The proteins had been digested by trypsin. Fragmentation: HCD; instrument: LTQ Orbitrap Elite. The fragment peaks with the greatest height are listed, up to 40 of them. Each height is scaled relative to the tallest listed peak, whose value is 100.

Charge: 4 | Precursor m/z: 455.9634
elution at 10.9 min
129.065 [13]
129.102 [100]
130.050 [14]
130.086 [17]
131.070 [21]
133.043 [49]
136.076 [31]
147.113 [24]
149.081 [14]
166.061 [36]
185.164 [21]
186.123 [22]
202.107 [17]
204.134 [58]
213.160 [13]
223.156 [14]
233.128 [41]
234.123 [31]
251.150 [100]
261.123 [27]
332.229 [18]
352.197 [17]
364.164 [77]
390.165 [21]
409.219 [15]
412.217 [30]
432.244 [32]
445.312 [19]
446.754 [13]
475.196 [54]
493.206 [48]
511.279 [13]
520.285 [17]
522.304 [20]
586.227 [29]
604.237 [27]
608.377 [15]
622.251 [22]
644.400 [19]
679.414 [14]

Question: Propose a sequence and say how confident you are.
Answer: IHTGLKPYEC[+57.0215]EEC[+57.0215]GK
ID confidence: 99%

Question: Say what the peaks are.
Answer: y1 +K (147.113) | y2 +G (204.134) | y3 +C[+57.0215] (364.164) | y4 +E (493.206) | y5 +E (622.251) | y9 2+ (586.227) | b2 +IH (251.150) | b3 +T (352.197) | b4 +G (409.219) | b5 +L (522.304) | b9 2+ (520.285) | y1-H2O (129.102) | y1-NH3 (130.086) | y2-H2O (186.123) | y4-H2O (475.196) | y5-H2O (604.237) | b8-H2O 2+ (446.754) | b9-H2O 2+ (511.279) | a2 (223.156) | PY-CO internal (233.128) | PY internal (261.123) | PYE internal (390.165) | imm C(cam) (133.043) | imm Y (136.076)

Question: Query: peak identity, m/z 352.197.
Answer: The ion at m/z 352.197 is b3, corresponding to the first 3 residues (IHT), charge 1+.

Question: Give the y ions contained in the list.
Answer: y1, y2, y3, y4, y5 and y9.

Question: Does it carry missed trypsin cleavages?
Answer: None.